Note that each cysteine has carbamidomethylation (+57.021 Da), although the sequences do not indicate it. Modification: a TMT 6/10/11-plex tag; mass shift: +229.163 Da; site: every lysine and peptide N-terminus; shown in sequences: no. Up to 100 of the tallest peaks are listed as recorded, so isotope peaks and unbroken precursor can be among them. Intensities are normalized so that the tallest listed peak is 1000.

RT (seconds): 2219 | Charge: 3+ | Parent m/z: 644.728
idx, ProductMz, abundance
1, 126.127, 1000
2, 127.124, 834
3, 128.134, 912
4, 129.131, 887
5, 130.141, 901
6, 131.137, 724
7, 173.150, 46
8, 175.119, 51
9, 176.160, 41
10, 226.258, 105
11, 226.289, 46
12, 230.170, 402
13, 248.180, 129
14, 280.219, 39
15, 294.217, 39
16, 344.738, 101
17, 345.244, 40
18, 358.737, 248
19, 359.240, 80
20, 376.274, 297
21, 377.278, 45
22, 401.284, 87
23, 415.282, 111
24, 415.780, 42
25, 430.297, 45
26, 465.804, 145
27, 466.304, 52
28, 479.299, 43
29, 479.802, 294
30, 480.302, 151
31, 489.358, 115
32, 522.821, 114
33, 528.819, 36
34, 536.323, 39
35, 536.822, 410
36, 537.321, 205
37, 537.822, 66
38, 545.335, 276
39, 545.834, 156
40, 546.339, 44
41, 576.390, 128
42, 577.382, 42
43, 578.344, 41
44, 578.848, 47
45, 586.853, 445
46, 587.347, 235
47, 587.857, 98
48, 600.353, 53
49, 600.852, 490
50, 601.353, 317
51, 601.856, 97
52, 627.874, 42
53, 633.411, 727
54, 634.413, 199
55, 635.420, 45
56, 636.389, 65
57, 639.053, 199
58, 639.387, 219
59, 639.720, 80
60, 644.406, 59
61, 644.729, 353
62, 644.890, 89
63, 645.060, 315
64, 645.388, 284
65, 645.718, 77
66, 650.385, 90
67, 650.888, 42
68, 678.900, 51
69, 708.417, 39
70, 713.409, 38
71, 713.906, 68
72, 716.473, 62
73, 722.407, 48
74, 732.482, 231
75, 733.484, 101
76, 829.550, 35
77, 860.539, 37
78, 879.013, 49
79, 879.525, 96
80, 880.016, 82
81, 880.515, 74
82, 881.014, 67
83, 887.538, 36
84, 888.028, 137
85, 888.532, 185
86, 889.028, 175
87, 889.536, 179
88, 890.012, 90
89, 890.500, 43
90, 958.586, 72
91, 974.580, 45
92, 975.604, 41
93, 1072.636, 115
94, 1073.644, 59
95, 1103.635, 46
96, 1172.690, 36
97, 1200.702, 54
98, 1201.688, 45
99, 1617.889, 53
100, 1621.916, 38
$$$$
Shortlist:
* KELENQVGSLK, probability 99%
Elemental formula: C77[13C]12H153N18[15N]3O25; Theoretical neutral mass: 1931.1660 Da; Intensity explained: 74%; Backbone bonds with an ion: 10 of 10; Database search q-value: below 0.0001; Source protein: Sarcolemmal membrane-associated protein (SLMAP, Q14BN4); Protein's organism: Homo sapiens; Precursor neutral mass: 1931.162 Da; Stretches of unproven order: none
Marked peaks:
126.127,reporter ion
128.134,reporter ion
130.141,reporter ion
129.131,reporter ion
127.124,reporter ion
633.411,y4
131.137,reporter ion
600.852,b6 2+
536.822,b5 2+
230.170,intact tag
644.729,precursor 3+
601.353,b6 2+ M+1
645.060,precursor 3+ M+1
376.274,y1
479.802,b4 2+
645.388,precursor 3+ M+2
358.737,b2 2+
732.482,y5
639.387,precursor-NH3 3+ M+1
537.321,b5 2+ M+1
639.053,precursor-NH3 3+
634.413,y4 M+1
480.302,b4 2+ M+1
576.390,y3
489.358,y2
1072.636,b5
415.282,b3 2+
733.484,y5 M+1
601.856,b6 2+ M+2
650.385,b7 2+
359.240,b2 2+ M+1
639.720,precursor-NH3 3+ M+2
645.718,precursor 3+ M+3
958.586,b4
713.906,b9-NH3 2+
537.822,b5 2+ M+2
716.473,b2
1073.644,b5 M+1
1200.702,b6
678.900,b8 2+
722.407,b9 2+
635.420,y4 M+2
377.278,y1 M+1
974.580,y7
650.888,b7 2+ M+1
415.780,b3 2+ M+1
294.217,b1 2+
713.409,b9-H2O 2+
860.539,y6
829.550,b3

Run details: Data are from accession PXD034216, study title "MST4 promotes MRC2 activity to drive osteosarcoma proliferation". The specimen is from Homo sapiens. Enzyme used for proteolysis: trypsin. The instrument was Orbitrap Fusion, and the fragmentation method was HCD.